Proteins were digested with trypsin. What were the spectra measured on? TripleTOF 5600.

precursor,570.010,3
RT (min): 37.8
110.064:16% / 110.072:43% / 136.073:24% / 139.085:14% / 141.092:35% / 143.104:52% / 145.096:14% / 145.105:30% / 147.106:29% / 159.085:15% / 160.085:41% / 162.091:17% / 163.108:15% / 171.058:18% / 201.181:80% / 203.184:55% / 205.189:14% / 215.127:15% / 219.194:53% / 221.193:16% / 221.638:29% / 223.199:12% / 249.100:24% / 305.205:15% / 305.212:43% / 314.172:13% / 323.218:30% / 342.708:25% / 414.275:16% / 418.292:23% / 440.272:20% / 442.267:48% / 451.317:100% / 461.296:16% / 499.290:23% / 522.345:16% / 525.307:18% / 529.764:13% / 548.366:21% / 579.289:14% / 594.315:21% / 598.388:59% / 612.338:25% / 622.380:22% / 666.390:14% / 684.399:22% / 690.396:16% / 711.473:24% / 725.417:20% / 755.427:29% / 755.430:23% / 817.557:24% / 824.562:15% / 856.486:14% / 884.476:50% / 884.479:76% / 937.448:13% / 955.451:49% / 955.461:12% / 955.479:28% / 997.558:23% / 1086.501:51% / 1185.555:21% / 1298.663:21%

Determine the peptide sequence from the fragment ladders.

Precursor (3+) at m/z 570.010: neutral mass 1707.008 Da.

From the C-terminus, the y series, with water plus one proton (19.018) as its origin:
y1 451.317: +432.299 = K(+304.21)
y2 598.388: +147.071 = F
y3 711.473: +113.085 = L/I
y4 824.562: +113.089 = L/I
Last y ion to MH+: 883.45 = an unresolved gap

Reading the b ions from the N-terminus, with a proton (1.007) as the start:
b1 442.267: +441.260 = H with the terminal +304.21
b3 684.399: +242.132 = a gap that fits E + L/I (order open)
b4 755.430: +71.031 = A
b5 884.479: +129.049 = E
b6 997.558: +113.079 = L/I
Difference between MH+ less water and the last b ion: 692.45 = an unresolved gap

Combined: [+304.2054]-H{242.132}AELLFK[+304.2054]. These steps give only the mass of each gap. Each L may be isoleucine.

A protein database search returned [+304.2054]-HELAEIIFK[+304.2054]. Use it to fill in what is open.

242.132 = EL (calculated 242.127)
Whole peptide: calculated 1707.018 Da, measured 1707.008.

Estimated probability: 99%
Assigned peaks: 451.317 y1, 884.479 b5, 598.388 y2, 442.267 b1, 305.212 whole tag, 110.072 imm H, 221.638 b1++, 342.708 b3++, 711.473 y3, 499.290 b6++, 755.430 b4, 997.558 b6, 684.399 b3, 414.275 a1, 824.562 y4, 666.390 b3-H2O, 856.486 a5, 314.172 internal-ELA